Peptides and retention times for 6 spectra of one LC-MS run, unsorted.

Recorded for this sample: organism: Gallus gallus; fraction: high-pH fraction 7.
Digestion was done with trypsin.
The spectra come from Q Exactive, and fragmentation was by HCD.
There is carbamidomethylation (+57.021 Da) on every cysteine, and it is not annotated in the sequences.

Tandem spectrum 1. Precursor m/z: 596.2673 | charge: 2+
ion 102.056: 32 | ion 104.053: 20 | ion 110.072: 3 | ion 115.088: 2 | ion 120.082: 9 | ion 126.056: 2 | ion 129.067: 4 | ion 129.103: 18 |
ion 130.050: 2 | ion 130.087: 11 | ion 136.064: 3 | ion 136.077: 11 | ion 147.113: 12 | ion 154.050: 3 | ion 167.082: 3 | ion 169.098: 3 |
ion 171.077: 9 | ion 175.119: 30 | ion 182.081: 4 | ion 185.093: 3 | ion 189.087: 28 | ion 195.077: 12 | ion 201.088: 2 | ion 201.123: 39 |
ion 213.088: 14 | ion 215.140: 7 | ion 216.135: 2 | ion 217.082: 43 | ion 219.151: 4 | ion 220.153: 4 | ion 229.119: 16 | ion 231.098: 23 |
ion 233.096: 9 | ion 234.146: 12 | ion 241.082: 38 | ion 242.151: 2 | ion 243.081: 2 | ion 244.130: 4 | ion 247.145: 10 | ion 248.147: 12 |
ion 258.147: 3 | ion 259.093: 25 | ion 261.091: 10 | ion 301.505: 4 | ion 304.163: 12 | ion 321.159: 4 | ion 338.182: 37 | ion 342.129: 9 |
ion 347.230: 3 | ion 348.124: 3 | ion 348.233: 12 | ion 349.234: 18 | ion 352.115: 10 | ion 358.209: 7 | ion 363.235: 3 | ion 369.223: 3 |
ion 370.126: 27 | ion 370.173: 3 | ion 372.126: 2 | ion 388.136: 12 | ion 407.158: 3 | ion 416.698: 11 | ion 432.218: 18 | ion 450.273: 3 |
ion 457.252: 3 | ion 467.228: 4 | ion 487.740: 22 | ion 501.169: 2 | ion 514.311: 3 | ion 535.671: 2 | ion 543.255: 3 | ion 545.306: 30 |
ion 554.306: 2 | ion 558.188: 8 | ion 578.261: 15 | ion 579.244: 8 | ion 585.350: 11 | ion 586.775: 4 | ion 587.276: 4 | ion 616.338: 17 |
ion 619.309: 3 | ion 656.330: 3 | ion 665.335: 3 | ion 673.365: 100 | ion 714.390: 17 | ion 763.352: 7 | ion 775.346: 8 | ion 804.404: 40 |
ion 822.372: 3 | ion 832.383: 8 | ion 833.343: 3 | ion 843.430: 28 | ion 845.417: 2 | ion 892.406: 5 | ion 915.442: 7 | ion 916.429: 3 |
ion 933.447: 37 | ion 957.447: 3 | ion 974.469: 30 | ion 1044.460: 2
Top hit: EEEMGALQER (almost certain, 99%)
Annotation: y(1) +R at 175.12; y(2) +E at 304.16; y(3) +Q at 432.22; y(4) +L at 545.31; y(5) +A at 616.34; y(6) +G at 673.37; y(7) +M at 804.40; y(8) +E at 933.45; y(8)++ at 467.23; b(2) +EE at 259.09; b(3) +E at 388.14; y(8)-H2O at 915.44; y(8)-NH3 at 916.43; b(2)-H2O at 241.08; b(3)-H2O at 370.13; b(4)-H2O at 501.17; b(5)-H2O at 558.19; a(1) at 102.06; a(2) at 231.10; internal GA at 129.07; internal EM-CO at 233.10; internal LQ at 242.15; internal EM-H2O at 243.08; internal EM at 261.09; M immonium at 104.05
tR = 55.7 min

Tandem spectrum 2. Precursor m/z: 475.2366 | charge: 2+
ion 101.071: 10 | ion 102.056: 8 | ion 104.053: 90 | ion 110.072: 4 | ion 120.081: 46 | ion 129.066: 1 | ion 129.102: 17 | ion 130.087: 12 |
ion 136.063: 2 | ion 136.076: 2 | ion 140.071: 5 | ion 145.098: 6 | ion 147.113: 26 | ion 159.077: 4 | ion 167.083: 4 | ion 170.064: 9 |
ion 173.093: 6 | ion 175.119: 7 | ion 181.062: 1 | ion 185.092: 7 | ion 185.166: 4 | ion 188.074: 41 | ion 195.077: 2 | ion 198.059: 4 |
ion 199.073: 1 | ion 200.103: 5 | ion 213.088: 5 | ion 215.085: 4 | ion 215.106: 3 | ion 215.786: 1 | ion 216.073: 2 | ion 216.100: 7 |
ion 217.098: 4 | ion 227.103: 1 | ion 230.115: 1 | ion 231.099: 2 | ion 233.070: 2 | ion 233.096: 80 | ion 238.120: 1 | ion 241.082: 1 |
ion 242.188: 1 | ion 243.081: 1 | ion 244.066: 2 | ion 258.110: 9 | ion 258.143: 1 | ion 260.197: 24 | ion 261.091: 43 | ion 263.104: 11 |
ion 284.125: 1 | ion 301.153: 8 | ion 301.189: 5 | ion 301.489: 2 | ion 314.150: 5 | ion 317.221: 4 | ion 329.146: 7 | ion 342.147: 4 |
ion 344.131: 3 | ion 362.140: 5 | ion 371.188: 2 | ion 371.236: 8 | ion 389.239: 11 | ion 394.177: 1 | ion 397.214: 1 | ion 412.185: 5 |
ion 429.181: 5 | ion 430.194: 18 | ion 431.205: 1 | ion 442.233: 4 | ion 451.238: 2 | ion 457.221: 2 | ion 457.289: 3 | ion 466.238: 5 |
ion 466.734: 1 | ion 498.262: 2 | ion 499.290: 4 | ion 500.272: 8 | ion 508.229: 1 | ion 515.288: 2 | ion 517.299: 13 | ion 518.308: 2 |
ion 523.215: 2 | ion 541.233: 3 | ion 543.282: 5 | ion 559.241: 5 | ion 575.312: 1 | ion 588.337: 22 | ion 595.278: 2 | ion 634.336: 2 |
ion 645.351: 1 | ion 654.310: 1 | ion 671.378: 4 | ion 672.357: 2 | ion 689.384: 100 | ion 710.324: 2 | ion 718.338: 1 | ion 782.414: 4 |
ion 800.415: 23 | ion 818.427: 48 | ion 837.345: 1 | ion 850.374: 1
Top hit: METAQELK (almost certain, 99%)
Annotation: y(1) +K at 147.11; y(2) +L at 260.20; y(3) +E at 389.24; y(4) +Q at 517.30; y(5) +A at 588.34; y(6) +T at 689.38; y(7) +E at 818.43; b(2) +ME at 261.09; b(3) +T at 362.14; y(1)-H2O at 129.10; y(1)-NH3 at 130.09; y(2)-H2O at 242.19; y(4)-H2O at 499.29; y(4)-NH3 at 500.27; y(6)-H2O at 671.38; y(6)-NH3 at 672.36; y(7)-H2O at 800.42; b(2)-H2O at 243.08; b(3)-H2O at 344.13; a(2) at 233.10; internal TA-CO at 145.10; internal TA at 173.09; internal AQ at 200.10; internal ET-H2O at 213.09; internal QE-CO at 230.12; internal ET at 231.10; internal QE at 258.11; internal TAQ at 301.15; internal AQE at 329.15; internal ETAQ at 430.19; internal AQEL at 442.23; Q immonium at 101.07; E immonium at 102.06; M immonium at 104.05
tR = 42.3 min

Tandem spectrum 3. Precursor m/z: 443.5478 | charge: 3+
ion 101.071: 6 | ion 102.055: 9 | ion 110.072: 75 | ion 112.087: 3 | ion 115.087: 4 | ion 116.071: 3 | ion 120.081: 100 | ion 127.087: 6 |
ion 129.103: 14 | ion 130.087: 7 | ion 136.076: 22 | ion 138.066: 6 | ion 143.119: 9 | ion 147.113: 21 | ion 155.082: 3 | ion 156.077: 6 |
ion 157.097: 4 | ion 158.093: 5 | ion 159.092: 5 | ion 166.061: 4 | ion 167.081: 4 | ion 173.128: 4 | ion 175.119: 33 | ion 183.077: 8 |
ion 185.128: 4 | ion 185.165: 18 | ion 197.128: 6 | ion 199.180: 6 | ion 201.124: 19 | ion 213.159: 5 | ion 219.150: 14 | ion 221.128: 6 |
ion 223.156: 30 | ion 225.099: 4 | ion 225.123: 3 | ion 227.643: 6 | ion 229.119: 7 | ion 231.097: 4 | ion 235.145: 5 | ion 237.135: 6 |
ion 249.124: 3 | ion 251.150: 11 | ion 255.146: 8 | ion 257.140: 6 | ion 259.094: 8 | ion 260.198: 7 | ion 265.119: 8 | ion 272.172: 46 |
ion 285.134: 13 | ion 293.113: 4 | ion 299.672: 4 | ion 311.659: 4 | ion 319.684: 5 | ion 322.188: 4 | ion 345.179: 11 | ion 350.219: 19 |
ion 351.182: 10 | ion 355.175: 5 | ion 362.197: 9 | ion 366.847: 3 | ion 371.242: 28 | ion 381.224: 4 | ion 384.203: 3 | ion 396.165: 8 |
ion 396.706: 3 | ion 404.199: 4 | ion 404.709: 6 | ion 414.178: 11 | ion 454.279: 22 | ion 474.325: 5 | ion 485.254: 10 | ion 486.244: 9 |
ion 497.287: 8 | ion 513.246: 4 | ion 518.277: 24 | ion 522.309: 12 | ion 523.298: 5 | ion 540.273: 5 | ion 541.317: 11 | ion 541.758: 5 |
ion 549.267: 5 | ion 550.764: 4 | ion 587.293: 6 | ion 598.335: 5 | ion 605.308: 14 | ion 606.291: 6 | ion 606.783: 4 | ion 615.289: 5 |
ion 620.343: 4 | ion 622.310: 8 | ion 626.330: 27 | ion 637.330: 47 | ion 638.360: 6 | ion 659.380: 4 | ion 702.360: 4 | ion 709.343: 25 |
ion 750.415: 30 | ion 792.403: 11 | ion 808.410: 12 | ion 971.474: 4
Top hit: VEEYVSHYFR (almost certain, 99%)
Annotation: y(1) +R at 175.12; y(2) +F at 322.19; y(3) +Y at 485.25; y(4) +H at 622.31; y(4)++ at 311.66; y(5) +S at 709.34; y(5)++ at 355.18; y(6) +V at 808.41; y(6)++ at 404.71; y(7) +Y at 971.47; y(7)++ at 486.24; y(8)++ +E at 550.76; y(9)++ +E at 615.29; b(2) +VE at 229.12; y(1)-NH3 at 158.09; y(8)-H2O++ at 541.76; a(2) at 201.12; E immonium at 102.06; H immonium at 110.07; R-NH3 immonium at 112.09; F immonium at 120.08; Y immonium at 136.08
tR = 84.2 min

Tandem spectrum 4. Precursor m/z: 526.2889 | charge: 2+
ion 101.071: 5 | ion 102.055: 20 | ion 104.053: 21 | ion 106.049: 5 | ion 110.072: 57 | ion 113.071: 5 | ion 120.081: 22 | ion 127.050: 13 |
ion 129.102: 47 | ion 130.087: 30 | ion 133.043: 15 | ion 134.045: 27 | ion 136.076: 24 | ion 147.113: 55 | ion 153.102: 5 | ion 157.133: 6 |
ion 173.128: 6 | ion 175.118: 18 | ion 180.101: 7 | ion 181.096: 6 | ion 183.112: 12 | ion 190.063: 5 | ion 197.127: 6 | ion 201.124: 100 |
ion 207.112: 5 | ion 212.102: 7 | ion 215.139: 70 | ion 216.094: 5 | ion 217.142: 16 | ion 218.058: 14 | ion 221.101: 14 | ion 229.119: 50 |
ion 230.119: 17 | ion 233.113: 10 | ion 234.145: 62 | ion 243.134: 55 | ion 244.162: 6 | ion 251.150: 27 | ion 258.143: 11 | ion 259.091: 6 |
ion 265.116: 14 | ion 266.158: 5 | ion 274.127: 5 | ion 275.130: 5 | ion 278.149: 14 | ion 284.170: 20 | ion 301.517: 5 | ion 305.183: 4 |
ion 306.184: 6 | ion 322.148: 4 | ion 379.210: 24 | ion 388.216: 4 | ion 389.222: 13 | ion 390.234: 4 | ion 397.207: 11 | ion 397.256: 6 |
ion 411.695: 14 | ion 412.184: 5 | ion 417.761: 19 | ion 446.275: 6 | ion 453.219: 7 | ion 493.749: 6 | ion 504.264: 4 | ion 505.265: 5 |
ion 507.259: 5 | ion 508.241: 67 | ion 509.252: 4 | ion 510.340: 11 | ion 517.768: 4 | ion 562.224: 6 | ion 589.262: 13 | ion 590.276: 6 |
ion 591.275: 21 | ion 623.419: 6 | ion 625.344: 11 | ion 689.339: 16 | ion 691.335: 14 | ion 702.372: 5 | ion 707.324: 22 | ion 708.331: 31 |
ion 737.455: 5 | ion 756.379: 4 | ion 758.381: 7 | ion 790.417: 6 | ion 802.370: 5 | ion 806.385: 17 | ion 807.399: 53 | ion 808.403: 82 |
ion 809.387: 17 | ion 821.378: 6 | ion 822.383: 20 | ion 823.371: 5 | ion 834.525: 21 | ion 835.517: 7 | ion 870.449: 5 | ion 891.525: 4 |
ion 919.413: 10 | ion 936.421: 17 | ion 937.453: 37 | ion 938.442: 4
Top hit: CGPNILLHK (almost certain, 99%)
Annotation: y(1) +K at 147.11; y(2) +H at 284.17; y(3) +L at 397.26; y(4) +L at 510.34; y(5) +I at 623.42; y(6) +N at 737.46; y(7) +P at 834.53; y(7)++ at 417.76; y(8) +G at 891.53; y(8)++ at 446.28; b(2) +CG at 218.06; y(1)-H2O at 129.10; y(1)-NH3 at 130.09; y(2)-H2O at 266.16; a(1) at 133.04; a(2) at 190.06; precursor-NH3++ at 517.77; H immonium at 110.07
tR = 71.3 min

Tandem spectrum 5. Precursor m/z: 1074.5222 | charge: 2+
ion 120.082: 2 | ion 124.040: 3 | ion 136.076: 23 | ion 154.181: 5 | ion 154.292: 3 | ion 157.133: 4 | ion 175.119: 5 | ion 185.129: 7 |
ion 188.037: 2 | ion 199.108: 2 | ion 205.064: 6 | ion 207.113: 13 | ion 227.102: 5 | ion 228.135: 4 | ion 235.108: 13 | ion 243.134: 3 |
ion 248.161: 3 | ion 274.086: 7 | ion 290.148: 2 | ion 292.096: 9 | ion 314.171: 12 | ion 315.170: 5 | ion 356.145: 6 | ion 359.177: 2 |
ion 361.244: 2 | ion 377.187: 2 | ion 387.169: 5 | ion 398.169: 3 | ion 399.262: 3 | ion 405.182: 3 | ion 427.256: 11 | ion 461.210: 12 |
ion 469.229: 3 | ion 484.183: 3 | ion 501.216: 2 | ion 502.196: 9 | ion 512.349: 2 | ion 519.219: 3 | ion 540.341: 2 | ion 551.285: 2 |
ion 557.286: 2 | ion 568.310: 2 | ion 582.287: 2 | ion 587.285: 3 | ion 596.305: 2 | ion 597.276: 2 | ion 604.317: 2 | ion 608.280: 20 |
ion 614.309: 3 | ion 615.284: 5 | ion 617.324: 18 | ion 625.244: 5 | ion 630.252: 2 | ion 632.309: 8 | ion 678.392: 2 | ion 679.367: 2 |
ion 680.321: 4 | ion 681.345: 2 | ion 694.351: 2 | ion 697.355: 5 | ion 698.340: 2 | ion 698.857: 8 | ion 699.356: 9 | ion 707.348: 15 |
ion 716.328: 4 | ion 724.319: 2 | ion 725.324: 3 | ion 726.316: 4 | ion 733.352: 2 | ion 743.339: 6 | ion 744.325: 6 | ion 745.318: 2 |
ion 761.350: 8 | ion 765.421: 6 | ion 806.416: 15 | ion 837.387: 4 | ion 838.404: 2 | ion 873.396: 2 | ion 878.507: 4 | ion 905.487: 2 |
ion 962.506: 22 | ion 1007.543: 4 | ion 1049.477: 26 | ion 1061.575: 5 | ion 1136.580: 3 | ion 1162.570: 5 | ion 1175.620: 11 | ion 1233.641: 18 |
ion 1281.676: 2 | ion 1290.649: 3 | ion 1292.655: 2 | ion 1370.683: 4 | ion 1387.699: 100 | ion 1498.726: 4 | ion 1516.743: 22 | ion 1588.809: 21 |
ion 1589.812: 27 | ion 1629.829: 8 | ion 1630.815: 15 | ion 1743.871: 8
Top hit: GM(ox)SLNLEPDNVGVVVFGNDR (almost certain, 99%)
Annotation: y(1) +R at 175.12; y(2) +D at 290.15; y(4) +GN at 461.21; y(5) +F at 608.28; y(6) +V at 707.35; y(7) +V at 806.42; y(8) +V at 905.49; y(9) +G at 962.51; y(10) +V at 1061.58; y(11) +N at 1175.62; y(12) +D at 1290.65; y(13) +P at 1387.70; y(13)++ at 694.35; y(14) +E at 1516.74; y(15) +L at 1629.83; y(16) +N at 1743.87; b(2) +GM(ox) at 205.06; b(3) +S at 292.10; b(4) +L at 405.18; b(5) +N at 519.22; b(6) +L at 632.31; b(7) +E at 761.35; y(13)-NH3 at 1370.68; y(14)-H2O at 1498.73; b(3)-H2O at 274.09; b(4)-H2O at 387.17; b(5)-H2O at 501.22; b(5)-NH3 at 502.20; b(6)-CH4SO at 568.31; b(6)-NH3 at 615.28; b(7)-CH4SO at 697.36; b(7)-H2O at 743.34; b(7)-NH3 at 744.33; a(4) at 377.19; a(6) at 604.32; a(7) at 733.35; internal EP-CO at 199.11; internal EP at 227.10; internal LN at 228.14; internal LE at 243.13; internal SLN at 315.17; internal PDNVGV at 582.29; F immonium at 120.08
tR = 163.8 min

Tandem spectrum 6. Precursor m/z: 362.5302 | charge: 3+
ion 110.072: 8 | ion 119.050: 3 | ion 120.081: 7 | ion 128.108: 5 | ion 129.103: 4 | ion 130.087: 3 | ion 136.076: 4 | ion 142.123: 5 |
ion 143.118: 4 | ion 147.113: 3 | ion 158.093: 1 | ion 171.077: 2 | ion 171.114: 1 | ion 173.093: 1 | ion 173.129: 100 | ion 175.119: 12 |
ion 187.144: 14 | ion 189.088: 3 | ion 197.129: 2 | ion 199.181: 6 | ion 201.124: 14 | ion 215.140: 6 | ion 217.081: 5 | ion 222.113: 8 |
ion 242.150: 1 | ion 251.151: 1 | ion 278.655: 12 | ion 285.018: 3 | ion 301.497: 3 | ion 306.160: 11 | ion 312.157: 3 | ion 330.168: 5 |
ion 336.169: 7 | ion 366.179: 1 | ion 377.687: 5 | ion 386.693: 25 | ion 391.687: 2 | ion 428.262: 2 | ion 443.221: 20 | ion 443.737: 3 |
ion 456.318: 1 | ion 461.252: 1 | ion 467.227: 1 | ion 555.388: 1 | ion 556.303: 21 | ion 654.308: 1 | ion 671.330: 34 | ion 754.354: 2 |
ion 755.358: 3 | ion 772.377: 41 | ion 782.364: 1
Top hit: SLITDLHMR (almost certain, 99%)
Annotation: y(1) +R at 175.12; y(2) +M at 306.16; y(3) +H at 443.22; y(3)++ at 222.11; y(4) +L at 556.30; y(4)++ at 278.66; y(5) +D at 671.33; y(5)++ at 336.17; y(6) +T at 772.38; y(6)++ at 386.69; b(2) +SL at 201.12; y(1)-NH3 at 158.09; y(5)-NH3 at 654.31; y(6)-NH3 at 755.36; y(6)-H2O++ at 377.69; a(2) at 173.13; internal IT-CO at 187.14; internal TD-CO at 189.09; internal IT-H2O at 197.13; internal IT at 215.14; internal TD at 217.08; internal LH at 251.15; internal ITD-H2O at 312.16; internal ITD at 330.17; internal DLH at 366.18; internal TDLH at 467.23; H immonium at 110.07
tR = 104.6 min